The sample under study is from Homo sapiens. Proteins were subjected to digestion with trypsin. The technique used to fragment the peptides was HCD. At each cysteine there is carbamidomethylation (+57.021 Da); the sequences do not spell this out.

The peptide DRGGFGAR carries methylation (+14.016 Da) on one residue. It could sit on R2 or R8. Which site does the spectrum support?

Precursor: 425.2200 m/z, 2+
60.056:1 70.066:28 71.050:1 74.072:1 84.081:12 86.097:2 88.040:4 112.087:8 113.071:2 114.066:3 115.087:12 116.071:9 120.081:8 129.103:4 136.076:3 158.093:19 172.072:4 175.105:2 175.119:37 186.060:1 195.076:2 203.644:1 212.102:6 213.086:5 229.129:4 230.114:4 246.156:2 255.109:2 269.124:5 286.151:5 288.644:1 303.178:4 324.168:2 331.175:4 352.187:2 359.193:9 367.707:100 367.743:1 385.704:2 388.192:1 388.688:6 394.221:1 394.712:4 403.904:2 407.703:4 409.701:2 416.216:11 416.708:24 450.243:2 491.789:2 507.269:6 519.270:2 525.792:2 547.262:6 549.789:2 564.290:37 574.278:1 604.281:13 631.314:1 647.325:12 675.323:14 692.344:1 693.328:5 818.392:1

With the modification on R2 there is a fit to y1 at 175.119, y6 at 564.290 and b7 at 675.323; with it on R8 there is not. The modification is placed on R2, which gives DR(+14.02)GGFGAR.

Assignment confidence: very strong
Ions assigned: 367.707 is y7++, 175.119 is y1, 564.290 is y6, 416.708 is p-NH3++, 158.093 is y1-NH3, 675.323 is b7, 604.281 is b6, 647.325 is a7, 416.216 is p-H2O++, 359.193 is y7-NH3++, 112.087 is immonium R-NH3, 120.081 is immonium F, 547.262 is b5, 507.269 is y5, 269.124 is b2-NH3, 286.151 is b2, 303.178 is y3, 229.129 is y2-NH3, 88.040 is a1, 519.270 is a5, 246.156 is y2, 450.243 is y4